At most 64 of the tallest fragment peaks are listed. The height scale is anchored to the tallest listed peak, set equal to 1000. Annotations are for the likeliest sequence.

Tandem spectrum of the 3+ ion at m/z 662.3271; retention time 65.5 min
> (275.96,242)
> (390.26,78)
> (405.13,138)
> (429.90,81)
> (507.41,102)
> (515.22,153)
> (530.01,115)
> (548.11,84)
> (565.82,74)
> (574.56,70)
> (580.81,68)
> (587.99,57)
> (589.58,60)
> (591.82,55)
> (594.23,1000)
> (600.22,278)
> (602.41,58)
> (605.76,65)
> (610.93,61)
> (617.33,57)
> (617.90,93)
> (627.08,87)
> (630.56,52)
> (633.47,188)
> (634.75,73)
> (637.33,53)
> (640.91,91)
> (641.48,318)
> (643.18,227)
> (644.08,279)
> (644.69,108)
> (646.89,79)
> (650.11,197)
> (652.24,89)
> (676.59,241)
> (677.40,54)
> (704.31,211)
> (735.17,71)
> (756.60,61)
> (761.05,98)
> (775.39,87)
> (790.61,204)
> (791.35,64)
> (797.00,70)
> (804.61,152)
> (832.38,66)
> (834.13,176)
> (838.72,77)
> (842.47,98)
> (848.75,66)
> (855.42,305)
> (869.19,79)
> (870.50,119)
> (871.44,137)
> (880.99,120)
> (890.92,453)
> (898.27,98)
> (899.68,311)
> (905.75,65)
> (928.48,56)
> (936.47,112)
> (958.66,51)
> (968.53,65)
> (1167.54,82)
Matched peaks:
ion	m/z
y_2	275.96
y_3	405.13
b_11++	605.76
b_6	627.08
y_5	633.47
b_12++	641.48
b_13++	676.59
y_6	704.31
y_7	775.39
y_15-H2O++	842.47
b_16++	855.42
y_8-H2O	870.50
y_8-NH3	871.44
y_16-H2O++	890.92
y_16++	899.68
b_9	968.53
Candidate peptides:
1. DAPVDELIDELAADLETR (0.90)
Mods: none
Share of listed intensity explained: 35%
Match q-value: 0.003
Protein match: Small ribosomal subunit protein eS19 (rps19e, Q9HNP2)
Residues: 6-23
Protein's organism: Halobacterium salinarum
Order not shown by the fragments: D1-A2, P3-E6, L7-D9, E10-L11, D14-L15, T17-R18

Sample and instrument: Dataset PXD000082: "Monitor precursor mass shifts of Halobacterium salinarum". The study covers Halobacterium salinarum and Homo sapiens. The study monitors systematic precursor mass shifts in high-resolution LC-MS/MS proteomics data, using tryptic digests of Halobacterium salinarum NRC-1 lysates, including a gas vesicle-depleted lysate, and human lung adenocarcinoma cell line lysates. This run is a gas vesicle-depleted lysate of H. salinarum NRC-1. For digestion, trypsin was used. Acquisition details: instrument LTQ Orbitrap, fragmentation CID. Fragment masses are of low resolution, good to about 0.5 m/z.